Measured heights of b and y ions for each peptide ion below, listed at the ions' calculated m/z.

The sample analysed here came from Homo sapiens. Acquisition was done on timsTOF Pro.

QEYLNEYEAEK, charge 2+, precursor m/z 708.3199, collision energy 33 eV
1. 347.1925;999 [y3]
2. 476.2351;987 [y4]
3. 882.3840;907 [y7]
4. 276.1554;791 [y2]
5. 639.2985;733 [y5]
6. 768.3410;722 [y6]
7. 421.1718;635 [b3]
8. 258.1085;606 [b2]
9. 995.4680;606 [y8]
10. 1158.5314;514 [y9]
11. 534.2559;473 [b4]
12. 1140.4844;450 [b9]
13. 777.3414;439 [b6]
14. 648.2988;433 [b5]
15. 1069.4473;347 [b8]
16. 940.4047;156 [b7]

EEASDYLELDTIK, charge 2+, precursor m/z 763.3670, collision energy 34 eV
1. 718.3981;999 [y6]
2. 831.4822;646 [y7]
3. 330.1296;304 [b3]
4. 259.0925;286 [b2]
5. 1267.6416;212 [y11]
6. 994.5455;207 [y8]
7. 695.2519;183 [b6]
8. 532.1885;181 [b5]
9. 260.1969;178 [y2]
10. 1196.6045;139 [y10]
11. 476.2715;133 [y4]
12. 589.3555;127 [y5]
13. 1109.5725;109 [y9]
14. 361.2445;105 [y3]
15. 417.1616;104 [b4]
16. 937.3785;92 [b8]
17. 1165.4895;68 [b10]
18. 1266.5372;65 [b11]
19. 808.3359;64 [b7]
20. 1396.6842;26 [y12]

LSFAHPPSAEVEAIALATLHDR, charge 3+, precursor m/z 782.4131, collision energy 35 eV
1. 668.8303;999 [b13^2]
2. 641.3365;789 [y5]
3. 896.4948;593 [y8]
4. 505.2931;500 [y9^2]
5. 712.3737;471 [y6]
6. 556.2878;469 [b5]
7. 540.2889;440 [y4]
8. 825.4577;435 [y7]
9. 448.7511;370 [y8^2]
10. 817.4329;368 [b16^2]
11. 895.4758;360 [y17^2]
12. 413.2325;347 [y7^2]
13. 903.4753;334 [b18^2]
14. 419.2163;298 [b8^2]
15. 633.3117;267 [b12^2]
16. 519.2562;256 [b10^2]
17. 964.0052;251 [y18^2]
18. 725.3723;248 [b14^2]
19. 1009.5789;243 [y9]
20. 540.8116;241 [y10^2]
21. 1037.5051;225 [b10]
22. 454.7349;215 [b9^2]
23. 1265.6161;215 [b12]
24. 1209.6586;205 [y11]
25. 1086.0602;202 [b21^2]
26. 760.8908;199 [b15^2]
27. 837.4254;199 [b8]
28. 1136.5735;194 [b11]
29. 908.4625;179 [b9]
30. 852.9514;176 [b17^2]
31. 356.6905;153 [y6^2]
32. 1073.0580;150 [y20^2]
33. 1080.6160;137 [y10]
34. 1336.6532;137 [b13]
35. 419.2289;127 [b4]
36. 653.3406;109 [b6]
37. 427.2048;106 [y3]
38. 568.7904;49 [b11^2]

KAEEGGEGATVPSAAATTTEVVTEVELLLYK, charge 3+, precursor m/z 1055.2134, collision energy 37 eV
1. 1029.0052;999 [b22^2]
2. 713.8441;616 [b16^2]
3. 929.9369;490 [b20^2]
4. 1284.6067;419 [b14]
5. 1107.6296;401 [y9]
6. 877.5393;392 [y7]
7. 778.4709;277 [y6]
8. 1206.6980;232 [y10]